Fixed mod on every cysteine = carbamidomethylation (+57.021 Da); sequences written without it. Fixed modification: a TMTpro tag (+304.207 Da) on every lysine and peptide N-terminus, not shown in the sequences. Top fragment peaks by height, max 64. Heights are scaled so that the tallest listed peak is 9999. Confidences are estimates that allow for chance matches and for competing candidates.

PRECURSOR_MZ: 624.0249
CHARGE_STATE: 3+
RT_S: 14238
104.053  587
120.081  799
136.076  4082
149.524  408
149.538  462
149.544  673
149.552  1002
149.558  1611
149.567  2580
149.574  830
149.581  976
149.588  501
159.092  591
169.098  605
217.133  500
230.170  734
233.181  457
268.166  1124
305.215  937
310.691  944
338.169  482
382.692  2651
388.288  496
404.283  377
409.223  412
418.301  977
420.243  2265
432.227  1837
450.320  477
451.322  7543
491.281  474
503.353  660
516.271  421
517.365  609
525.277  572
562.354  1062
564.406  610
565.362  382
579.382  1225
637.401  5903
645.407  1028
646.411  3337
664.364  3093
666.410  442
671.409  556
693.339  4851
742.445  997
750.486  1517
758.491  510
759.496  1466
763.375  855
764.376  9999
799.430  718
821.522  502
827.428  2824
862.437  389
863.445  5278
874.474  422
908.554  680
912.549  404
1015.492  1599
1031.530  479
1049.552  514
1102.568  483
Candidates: {"DASDAVVSAIWK": "99%"}
Formula: C72[13C]14H138N16[15N]4O25 | Calculated mass: 1869.0493 Da | Precursor mass error: +1.9 ppm | Share of listed intensity explained: 46% | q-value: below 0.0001 | From protein: Telomere-associated protein RIF1 (Rif1, Q6PR54) | Position in protein: 488-499
Assigned peaks:
764.38,b5
451.32,y1
637.40,y2
863.45,b6
693.34,b4
420.24,b1
750.49,y3
310.69,y2-NH3²⁺
305.22,whole tag
908.55,y5
159.09,imm(W)
1049.55,b8
821.52,y4
1102.57,b9-H2O
1031.53,b8-H2O
491.28,b2
Likely interfering peptide: DPFYMGLYQK (3+, m/z 624.01): y2 579.38, b3 664.36, y3 742.45, b4 827.43, y5 912.55, b6 1015.49

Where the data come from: Material from Mus musculus was analysed. Digestion protease: trypsin. Mass spectrometer: Orbitrap Fusion. Fragmentation method: HCD.